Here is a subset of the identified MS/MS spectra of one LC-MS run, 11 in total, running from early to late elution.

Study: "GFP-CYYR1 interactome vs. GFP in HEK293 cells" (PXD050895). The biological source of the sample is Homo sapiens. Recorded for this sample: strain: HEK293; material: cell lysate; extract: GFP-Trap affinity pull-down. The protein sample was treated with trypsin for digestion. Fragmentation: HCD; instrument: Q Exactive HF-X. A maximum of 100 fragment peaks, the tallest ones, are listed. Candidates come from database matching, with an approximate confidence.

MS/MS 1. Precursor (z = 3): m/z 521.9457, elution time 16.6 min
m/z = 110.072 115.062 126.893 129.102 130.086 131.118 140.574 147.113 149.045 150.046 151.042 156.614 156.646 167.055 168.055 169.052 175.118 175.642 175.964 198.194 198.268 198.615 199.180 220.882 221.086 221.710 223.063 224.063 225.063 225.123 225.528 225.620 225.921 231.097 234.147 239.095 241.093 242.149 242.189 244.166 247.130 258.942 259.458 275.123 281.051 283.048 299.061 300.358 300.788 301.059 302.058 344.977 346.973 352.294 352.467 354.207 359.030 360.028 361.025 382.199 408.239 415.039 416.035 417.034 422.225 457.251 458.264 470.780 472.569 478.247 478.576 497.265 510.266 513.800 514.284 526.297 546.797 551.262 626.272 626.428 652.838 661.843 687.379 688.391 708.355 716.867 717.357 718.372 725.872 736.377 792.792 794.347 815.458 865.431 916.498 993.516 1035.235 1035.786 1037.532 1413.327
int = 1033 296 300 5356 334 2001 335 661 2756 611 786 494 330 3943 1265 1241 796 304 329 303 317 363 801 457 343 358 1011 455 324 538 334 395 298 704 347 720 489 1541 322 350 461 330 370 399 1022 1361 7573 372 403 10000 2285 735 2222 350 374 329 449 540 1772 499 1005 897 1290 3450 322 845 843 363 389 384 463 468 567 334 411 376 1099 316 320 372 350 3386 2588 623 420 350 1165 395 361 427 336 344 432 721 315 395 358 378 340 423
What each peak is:
  147.113 y1
  234.147 y2
  422.225 y4
  551.262 y5
  736.377 y7
  865.431 y8
  993.516 y9
  497.265 y9^2
  546.797 y10^2
  661.843 y12^2
  725.872 y13^2
  242.149 b2
  129.102 y1-18
  130.086 y1-17
  718.372 y7-18
  652.838 y12-18^2
  716.867 y13-18^2
  717.357 y13-17^2
  225.123 b2-17
Proposed sequence: LQTEVKEGKETSSK
Conf.: 0.90
Molecular formula: C65H114N18O26; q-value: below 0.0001; Protein match: Protein Spindly (SPDL1, Q96EA4)

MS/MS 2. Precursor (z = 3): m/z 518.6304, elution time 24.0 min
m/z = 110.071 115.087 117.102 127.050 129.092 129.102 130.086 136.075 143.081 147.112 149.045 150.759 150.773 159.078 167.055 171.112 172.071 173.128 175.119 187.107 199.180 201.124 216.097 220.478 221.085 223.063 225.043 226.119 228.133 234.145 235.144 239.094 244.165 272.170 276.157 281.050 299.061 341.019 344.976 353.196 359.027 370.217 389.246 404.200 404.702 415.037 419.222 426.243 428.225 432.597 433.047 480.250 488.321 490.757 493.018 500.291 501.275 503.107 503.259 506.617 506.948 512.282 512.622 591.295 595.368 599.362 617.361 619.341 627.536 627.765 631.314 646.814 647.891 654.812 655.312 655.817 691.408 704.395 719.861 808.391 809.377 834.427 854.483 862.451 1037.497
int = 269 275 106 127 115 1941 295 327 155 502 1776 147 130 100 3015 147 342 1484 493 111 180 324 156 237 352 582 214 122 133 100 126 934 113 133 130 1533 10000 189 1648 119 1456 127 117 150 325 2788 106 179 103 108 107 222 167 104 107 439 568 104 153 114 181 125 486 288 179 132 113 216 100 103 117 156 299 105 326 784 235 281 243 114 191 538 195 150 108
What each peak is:
  175.119 y1
  389.246 y3
  488.321 y4
  617.361 y5
  704.395 y6
  862.451 y8
  143.081 b2
  370.217 b4
  595.368 b6
  599.362 y5-18
  353.196 b4-17
  115.087 a2
  512.622 precursor-18^3
Proposed sequence: AAARPKPSASEVLTR
Conf.: 0.90
Molecular formula: C66H116N22O21; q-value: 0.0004; Protein match: Uncharacterized protein C15orf61 (C15orf61, A6NNL5)

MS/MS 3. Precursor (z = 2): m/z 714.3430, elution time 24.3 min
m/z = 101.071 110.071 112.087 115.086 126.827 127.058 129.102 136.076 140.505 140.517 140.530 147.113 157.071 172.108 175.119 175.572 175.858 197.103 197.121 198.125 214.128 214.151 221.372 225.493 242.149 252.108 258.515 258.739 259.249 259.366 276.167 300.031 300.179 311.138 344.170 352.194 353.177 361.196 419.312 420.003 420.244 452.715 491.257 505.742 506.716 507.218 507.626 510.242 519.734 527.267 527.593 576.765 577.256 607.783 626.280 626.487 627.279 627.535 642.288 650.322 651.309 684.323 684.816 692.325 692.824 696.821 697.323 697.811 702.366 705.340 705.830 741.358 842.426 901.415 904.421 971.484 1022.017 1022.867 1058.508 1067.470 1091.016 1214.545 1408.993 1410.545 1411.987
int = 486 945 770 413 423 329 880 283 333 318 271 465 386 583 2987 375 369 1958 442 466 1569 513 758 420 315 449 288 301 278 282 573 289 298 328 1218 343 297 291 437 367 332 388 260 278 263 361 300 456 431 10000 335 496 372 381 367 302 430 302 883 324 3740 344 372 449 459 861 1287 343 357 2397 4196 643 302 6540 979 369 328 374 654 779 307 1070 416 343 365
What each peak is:
  175.119 y1
  276.167 y2
  527.267 y4
  642.288 y5
  741.358 y6
  904.421 y7
  452.715 y7^2
  1067.470 y8
  1214.545 y9
  607.783 y9^2
  214.128 b2
  361.196 b3
  344.170 b5^2
  901.415 b7
  519.734 b8^2
  576.765 b9^2
  627.279 b10^2
  510.242 y4-17
  197.103 b2-17
  705.340 precursor-18^2
  705.830 precursor-17^2
  252.108 int HN
  311.138 int FY
  110.071 imm(H)
  112.087 imm(R-17)
  136.076 imm(Y)
Proposed sequence: GRFYYVDHNTR
Conf.: 0.99
Molecular formula: C64H90N20O18; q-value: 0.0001; Protein match: NEDD4-like E3 ubiquitin-protein ligase WWP2 (WWP2, O00308)

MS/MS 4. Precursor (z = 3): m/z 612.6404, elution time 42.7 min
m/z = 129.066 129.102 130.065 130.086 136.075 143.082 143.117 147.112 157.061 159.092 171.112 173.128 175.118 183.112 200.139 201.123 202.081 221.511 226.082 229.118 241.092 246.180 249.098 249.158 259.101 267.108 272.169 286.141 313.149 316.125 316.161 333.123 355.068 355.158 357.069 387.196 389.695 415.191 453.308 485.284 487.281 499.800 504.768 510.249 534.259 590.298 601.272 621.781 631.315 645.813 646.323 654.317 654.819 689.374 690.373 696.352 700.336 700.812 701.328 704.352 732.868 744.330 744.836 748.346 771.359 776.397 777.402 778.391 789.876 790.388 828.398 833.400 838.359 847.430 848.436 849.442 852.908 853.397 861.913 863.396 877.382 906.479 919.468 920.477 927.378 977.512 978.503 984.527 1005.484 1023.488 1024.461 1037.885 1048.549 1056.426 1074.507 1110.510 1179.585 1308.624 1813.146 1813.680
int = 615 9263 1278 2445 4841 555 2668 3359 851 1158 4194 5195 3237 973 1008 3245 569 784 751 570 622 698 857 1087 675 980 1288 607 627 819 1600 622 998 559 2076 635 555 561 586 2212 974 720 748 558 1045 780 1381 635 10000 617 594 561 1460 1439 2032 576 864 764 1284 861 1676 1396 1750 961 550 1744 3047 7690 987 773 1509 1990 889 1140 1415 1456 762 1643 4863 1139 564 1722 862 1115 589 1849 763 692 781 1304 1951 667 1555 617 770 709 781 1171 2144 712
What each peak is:
  175.118 y1
  534.259 y5
  631.315 y6
  316.161 y6^2
  389.695 y7^2
  906.479 y8
  977.512 y9
  1048.549 y10
  1179.585 y11
  590.298 y11^2
  1308.624 y12
  654.819 y12^2
  704.352 y13^2
  732.868 y14^2
  833.400 y16^2
  861.913 y17^2
  171.112 b2
  645.813 y12-18^2
  852.908 y17-18^2
  853.397 y17-17^2
  355.158 b4-17
  143.117 a2
  241.092 int GSN-18
  259.101 int GSN
  286.141 int GVE
  316.125 int GSNG
Proposed sequence: IGSNGVEMAAKFPSGSQR
Conf.: 0.99
Molecular formula: C77H126N24O26S; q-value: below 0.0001; Protein match: Splicing regulator SDE2 (SDE2, Q6IQ49)

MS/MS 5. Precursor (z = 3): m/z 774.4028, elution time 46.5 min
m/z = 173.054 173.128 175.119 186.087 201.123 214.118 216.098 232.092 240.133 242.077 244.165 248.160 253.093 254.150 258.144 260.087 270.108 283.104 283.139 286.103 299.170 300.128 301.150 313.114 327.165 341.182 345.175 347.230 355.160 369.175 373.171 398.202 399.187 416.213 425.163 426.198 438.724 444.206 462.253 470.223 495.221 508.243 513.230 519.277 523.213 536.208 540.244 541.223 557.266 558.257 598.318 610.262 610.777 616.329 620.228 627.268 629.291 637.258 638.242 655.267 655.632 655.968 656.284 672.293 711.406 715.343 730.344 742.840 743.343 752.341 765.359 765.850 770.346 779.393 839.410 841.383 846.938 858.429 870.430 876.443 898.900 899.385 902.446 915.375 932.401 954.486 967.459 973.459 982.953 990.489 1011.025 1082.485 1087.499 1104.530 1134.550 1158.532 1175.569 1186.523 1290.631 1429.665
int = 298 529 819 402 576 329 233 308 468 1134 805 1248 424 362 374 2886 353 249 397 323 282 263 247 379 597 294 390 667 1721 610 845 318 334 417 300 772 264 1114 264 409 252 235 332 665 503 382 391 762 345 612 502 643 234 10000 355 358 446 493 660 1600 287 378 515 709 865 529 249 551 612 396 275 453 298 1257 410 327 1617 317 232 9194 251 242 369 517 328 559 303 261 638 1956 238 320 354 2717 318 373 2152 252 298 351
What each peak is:
  244.165 y2
  711.406 y6
  846.938 y14^2
  954.486 y16^2
  1011.025 y17^2
  214.118 b3
  301.150 b4
  283.139 b4-18
Proposed sequence: AAASLSQPEEEQKLQPELQPK
Conf.: 0.90
Molecular formula: C100H165N27O36; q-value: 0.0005; Protein match: Protein timeless homolog (TIMELESS, Q9UNS1)
Likely interfering peptide: DGSLANNPYPGDVTK (2+, m/z 774.37): b2 173.054, y2 248.160, b3 260.087, y3 347.230, b4 373.171, b5 444.206, y4 462.253, y5 519.277, y6 616.329, b7 672.293, y7 779.393, y8 876.443, y9 990.489, y10 1104.530, y11 1175.569

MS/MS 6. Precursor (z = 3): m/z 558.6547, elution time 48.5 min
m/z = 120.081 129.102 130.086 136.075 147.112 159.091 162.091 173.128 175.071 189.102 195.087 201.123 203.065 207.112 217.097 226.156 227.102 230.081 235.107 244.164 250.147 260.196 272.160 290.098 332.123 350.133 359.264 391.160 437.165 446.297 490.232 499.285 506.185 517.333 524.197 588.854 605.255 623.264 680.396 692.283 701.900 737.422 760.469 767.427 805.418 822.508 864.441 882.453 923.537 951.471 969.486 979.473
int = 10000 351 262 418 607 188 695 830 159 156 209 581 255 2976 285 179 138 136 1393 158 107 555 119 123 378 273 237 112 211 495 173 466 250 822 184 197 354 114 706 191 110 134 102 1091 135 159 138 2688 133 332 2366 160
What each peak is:
  147.112 y1
  244.164 y2
  499.285 y5
  250.147 y5^2
  822.508 y8
  588.854 y11^2
  701.900 y13^2
  737.422 y14^2
  201.123 b2
  272.160 b3
  129.102 y1-18
  130.086 y1-17
  226.156 y2-18
  173.128 a2
Proposed sequence: SLAPEPKEPLIPASPK
Conf.: 0.90
Molecular formula: C77H128N18O23; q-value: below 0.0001; Protein match: FH1/FH2 domain-containing protein 1 (FHOD1, Q9Y613)
Likely interfering peptide: FSDSYASVIK (2+, m/z 558.78): b2 235.107, y2 260.196, b3 350.133, y3 359.264, b4 437.165, y4 446.297, y5 517.333, y6 680.396, y7 767.427, y8 882.453, y9 969.486

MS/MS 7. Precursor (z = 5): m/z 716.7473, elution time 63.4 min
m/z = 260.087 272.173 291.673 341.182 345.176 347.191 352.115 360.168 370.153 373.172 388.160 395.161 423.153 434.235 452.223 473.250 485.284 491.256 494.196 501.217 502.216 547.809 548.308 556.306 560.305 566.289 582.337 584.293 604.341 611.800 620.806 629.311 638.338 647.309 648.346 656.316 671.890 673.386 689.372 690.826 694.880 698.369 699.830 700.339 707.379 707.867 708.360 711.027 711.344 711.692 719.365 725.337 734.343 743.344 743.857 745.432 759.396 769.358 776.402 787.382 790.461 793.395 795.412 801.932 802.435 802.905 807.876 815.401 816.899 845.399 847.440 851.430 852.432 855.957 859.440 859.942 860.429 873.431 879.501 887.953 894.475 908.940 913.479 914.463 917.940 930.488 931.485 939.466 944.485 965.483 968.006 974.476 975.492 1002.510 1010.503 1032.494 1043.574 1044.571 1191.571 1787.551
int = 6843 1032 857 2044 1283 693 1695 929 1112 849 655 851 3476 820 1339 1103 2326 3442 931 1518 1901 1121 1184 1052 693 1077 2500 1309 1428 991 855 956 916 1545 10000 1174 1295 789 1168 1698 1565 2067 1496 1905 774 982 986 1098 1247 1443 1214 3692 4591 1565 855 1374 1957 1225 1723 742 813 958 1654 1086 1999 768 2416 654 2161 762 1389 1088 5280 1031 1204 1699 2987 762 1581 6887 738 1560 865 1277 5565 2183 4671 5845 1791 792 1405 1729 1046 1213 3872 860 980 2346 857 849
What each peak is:
  434.235 y4
  491.256 y5
  604.341 y6
  719.365 y7
  638.338 y12^2
  694.880 y13^2
  759.396 y14^2
  860.429 y16^2
  917.940 y17^2
  974.476 y18^2
  620.806 b12^2
  656.316 b13^2
  699.830 b14^2
  743.344 b15^2
  816.899 b16^2
  873.431 b17^2
  473.250 y5-18
  851.430 y16-18^2
  908.940 y17-18^2
  965.483 y18-18^2
  611.800 b12-18^2
  647.309 b13-18^2
  690.826 b14-18^2
  734.343 b15-18^2
  807.876 b16-18^2
Proposed sequence: VGHVTERTDASSASSFLDSDELERTGIDLGTTGR
Conf.: 0.90
Molecular formula: C147H239N45O59; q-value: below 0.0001; Protein match: RNA-binding protein 39 (RBM39, Q14498)
Likely interfering peptide: GGSWIQEINVAEK (2+, m/z 715.87): y3 347.191, b4 388.160, y5 560.305, y6 673.386, y7 802.435, y8 930.488, y9 1043.574

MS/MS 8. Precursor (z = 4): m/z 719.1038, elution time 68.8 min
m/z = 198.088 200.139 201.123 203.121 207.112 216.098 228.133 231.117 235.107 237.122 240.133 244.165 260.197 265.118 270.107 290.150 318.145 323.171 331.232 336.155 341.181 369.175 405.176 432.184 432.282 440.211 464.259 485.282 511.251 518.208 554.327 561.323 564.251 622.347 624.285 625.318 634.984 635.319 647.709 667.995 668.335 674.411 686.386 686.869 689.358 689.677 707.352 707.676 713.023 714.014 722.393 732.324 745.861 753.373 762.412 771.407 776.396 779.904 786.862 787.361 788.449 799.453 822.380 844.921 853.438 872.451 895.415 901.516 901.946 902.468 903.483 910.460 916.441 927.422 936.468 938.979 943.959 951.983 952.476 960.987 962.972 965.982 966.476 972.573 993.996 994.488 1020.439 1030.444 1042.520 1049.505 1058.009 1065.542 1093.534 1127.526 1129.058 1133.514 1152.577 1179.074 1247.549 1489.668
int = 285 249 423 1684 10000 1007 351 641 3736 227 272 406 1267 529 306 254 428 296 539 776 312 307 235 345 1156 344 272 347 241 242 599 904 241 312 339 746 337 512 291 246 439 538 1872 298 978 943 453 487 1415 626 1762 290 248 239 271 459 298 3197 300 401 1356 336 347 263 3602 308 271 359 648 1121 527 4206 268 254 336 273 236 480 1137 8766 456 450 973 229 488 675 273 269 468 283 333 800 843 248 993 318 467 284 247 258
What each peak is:
  260.197 y2
  762.412 y6
  936.468 y15^2
  993.996 y16^2
  1058.009 y17^2
  1093.534 y18^2
  1129.058 y19^2
  231.117 b2
  1049.505 y17-17^2
  203.121 a2
Proposed sequence: VMEGTVAAQDEFYRSGWALNMKELK
Conf.: 0.90
Molecular formula: C127H197N33O39S2; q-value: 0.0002; Protein match: Tyrosine-protein kinase CSK (CSK, P41240)
Likely interfering peptide: AYTNFDAERDALNIETAIK (3+, m/z 719.03): b2 235.107, y3 331.232, b3 336.155, y4 432.282, y5 561.323, y6 674.411, y7 788.449, y9 972.573

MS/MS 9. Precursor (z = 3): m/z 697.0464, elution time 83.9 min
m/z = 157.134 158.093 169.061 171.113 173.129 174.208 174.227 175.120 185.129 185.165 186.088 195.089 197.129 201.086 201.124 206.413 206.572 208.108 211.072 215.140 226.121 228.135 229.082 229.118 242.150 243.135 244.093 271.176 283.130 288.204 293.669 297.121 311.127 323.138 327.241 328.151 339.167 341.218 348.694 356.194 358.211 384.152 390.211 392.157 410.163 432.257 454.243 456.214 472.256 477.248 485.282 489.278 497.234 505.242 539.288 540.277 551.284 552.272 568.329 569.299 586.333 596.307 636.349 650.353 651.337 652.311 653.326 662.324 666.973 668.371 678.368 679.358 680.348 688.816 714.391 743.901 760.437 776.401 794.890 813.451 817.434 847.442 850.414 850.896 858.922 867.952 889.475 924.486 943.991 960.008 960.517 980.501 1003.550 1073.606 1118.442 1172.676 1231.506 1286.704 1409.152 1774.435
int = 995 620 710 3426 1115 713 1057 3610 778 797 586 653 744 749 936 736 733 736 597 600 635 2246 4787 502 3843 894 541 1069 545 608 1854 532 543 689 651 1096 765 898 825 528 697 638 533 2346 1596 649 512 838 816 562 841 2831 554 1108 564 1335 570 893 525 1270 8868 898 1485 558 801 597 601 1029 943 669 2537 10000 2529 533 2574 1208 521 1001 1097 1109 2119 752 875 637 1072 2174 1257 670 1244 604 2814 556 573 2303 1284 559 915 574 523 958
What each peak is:
  175.120 y1
  390.211 y4
  760.437 y7
  889.475 y8
  960.517 y9
  1073.606 y10
  1172.676 y11
  1286.704 y12
  743.901 y14^2
  817.434 y15^2
  867.952 y16^2
  924.486 y17^2
  960.008 y18^2
  171.113 b2
  242.150 b3
  158.093 y1-17
  714.391 b7-18
Proposed sequence: VAALTFEANVLAELEKSGAR
Conf.: 0.99
Molecular formula: C92H153N25O30; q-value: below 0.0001; Protein match: Ras-related protein Rab-34 (RAB34, Q9BZG1)

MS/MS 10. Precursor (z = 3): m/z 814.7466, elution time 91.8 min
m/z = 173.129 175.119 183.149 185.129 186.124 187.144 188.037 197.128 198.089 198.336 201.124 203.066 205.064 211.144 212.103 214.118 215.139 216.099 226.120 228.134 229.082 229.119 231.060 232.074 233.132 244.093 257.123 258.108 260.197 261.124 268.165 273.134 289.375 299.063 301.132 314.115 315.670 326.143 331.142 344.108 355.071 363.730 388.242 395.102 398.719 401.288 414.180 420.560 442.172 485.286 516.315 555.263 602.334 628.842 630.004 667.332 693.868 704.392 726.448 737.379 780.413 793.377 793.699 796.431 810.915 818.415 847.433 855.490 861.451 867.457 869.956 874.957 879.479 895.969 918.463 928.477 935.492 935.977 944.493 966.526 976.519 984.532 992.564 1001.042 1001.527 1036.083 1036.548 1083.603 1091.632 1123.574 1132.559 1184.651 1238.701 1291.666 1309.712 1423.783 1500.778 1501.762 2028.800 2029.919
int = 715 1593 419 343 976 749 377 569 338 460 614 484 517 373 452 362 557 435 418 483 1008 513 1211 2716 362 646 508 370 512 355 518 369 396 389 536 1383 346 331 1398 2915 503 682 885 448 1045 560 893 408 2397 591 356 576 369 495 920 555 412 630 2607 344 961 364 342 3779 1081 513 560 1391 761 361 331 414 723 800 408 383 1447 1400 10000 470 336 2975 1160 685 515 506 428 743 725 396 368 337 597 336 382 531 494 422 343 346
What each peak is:
  175.119 y1
  388.242 y3
  693.868 y12^2
  737.379 y13^2
  810.915 y14^2
  867.457 y15^2
  895.969 y16^2
  944.493 y17^2
  1001.042 y18^2
  314.115 b3
  442.172 b4
  555.263 b5
  935.492 y17-18^2
  935.977 y17-17^2
  414.180 a4
  268.165 int LPG
  331.142 int VCQ
Proposed sequence: (pyro)-QVCQLPGLFSYAQHIASIDGRR
Conf.: 0.90
Molecular formula: C108H168N32O31S; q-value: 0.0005; Protein match: Mitochondrial carrier homolog 2 (MTCH2, Q9Y6C9)

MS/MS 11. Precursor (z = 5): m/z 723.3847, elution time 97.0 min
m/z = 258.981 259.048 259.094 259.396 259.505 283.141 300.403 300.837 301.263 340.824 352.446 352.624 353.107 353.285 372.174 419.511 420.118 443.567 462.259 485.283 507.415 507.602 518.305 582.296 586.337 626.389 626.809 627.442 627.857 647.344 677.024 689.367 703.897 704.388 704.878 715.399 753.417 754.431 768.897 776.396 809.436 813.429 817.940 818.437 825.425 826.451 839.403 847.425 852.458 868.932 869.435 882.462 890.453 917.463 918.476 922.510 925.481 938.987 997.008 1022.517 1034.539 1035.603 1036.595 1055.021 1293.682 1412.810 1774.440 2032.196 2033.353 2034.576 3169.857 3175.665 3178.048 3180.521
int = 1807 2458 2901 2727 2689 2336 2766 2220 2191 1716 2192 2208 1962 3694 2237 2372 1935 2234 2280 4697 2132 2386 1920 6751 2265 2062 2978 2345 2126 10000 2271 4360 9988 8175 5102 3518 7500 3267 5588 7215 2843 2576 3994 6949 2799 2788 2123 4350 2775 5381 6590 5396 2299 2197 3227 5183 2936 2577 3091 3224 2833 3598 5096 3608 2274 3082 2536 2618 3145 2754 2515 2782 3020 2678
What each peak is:
  715.399 y6
  852.458 y7
  1293.682 y11
  647.344 y11^2
  703.897 y12^2
  753.417 y13^2
  817.940 y14^2
  882.462 y15^2
  938.987 y16^2
  1034.539 y27^3
  776.396 b14^2
  868.932 b16^2
  925.481 b17^2
  582.296 y10-17^2
  809.436 y14-17^2
  1022.517 y18-18^2
  372.174 int LEE
  818.437 y14^2 iso1
  869.435 b16^2 iso1
Proposed sequence: AEPDVKKLEDQLQGGQLEEVILQAEHELNLAR
Conf.: 0.90
Molecular formula: C156H258N44O54; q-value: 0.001; Protein match: NADH dehydrogenase [ubiquinone] 1 alpha subcomplex subunit 5 (NDUFA5, Q16718)